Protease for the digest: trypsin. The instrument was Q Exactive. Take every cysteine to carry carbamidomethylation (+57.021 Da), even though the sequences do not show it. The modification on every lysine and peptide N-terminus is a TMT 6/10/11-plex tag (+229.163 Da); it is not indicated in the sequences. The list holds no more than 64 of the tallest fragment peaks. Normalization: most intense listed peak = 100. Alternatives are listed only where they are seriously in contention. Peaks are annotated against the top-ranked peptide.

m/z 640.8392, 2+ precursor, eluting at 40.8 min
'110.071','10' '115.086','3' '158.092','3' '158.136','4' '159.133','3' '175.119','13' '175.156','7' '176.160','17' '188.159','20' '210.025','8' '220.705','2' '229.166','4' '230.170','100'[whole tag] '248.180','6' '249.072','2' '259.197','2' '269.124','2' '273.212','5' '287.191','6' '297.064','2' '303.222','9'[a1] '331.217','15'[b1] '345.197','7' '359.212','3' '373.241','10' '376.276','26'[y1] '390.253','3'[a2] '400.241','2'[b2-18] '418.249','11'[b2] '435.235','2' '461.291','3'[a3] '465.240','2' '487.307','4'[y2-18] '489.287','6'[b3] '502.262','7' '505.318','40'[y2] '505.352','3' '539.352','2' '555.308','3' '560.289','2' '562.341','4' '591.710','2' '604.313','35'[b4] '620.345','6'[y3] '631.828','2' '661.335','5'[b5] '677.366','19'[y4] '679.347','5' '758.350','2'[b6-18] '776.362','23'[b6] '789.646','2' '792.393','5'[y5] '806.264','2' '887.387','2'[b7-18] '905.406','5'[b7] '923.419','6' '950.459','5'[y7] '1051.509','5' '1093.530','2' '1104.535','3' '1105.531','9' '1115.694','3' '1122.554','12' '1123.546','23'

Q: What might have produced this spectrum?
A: TSADGN[Deamidated]EK - very high, 99%